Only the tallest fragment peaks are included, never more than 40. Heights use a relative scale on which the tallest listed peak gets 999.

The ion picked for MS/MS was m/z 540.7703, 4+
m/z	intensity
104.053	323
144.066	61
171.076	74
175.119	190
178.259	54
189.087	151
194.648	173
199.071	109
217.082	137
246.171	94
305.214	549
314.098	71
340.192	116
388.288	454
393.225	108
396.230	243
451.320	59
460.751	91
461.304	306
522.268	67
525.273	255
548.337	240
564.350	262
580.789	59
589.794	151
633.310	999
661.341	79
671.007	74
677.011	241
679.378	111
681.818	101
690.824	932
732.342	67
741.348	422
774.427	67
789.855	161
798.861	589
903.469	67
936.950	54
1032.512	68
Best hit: MK(+304.21)DTDSEEEIREAFR (confidence 0.99)
PTMs: a TMTpro tag on K2
Precursor mass error: +1.5 ppm
Cleavages seen: 12 of 14
Measured neutral mass: 2159.052 Da
Order not shown by the fragments: I10-R11, A13-F14
Peaks accounted for:
104.053	323	imm M
144.066	61	n/a
171.076	74	n/a
175.119	190	y1
178.259	54	n/a
189.087	151	int. DT-CO
194.648	173	n/a
199.071	109	int. DT-H2O
217.082	137	int. DT
246.171	94	n/a
305.214	549	intact tag
314.098	71	n/a
340.192	116	b3²⁺
388.288	454	n/a
393.225	108	y3
396.230	243	y6²⁺
451.320	59	n/a
460.751	91	y7²⁺
461.304	306	n/a
522.268	67	y4
525.273	255	y8²⁺
548.337	240	int. K(+304.21)D
564.350	262	b2
580.789	59	y9-H2O²⁺
589.794	151	y9²⁺
633.310	999	y10²⁺
661.341	79	y5-NH3
671.007	74	n/a
677.011	241	y14³⁺
679.378	111	b3
681.818	101	y11-H2O²⁺
690.824	932	y11²⁺
732.342	67	y12-H2O²⁺
741.348	422	y12²⁺
774.427	67	y6-NH3
789.855	161	y13-H2O²⁺
798.861	589	y13²⁺
903.469	67	y7-NH3
936.950	54	n/a
1032.512	68	y8-NH3

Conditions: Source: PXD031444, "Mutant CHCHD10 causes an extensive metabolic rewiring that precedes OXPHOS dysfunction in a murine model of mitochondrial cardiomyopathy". Origin (species): Mus musculus. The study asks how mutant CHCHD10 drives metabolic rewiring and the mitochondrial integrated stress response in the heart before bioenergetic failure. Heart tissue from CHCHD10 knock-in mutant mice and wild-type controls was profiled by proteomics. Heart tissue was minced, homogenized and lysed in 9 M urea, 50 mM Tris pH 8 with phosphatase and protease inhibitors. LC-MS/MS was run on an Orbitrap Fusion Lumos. Conditions of this sample: material: heart. The sample was digested using trypsin. Instrument and fragmentation method: Orbitrap Fusion Lumos, HCD.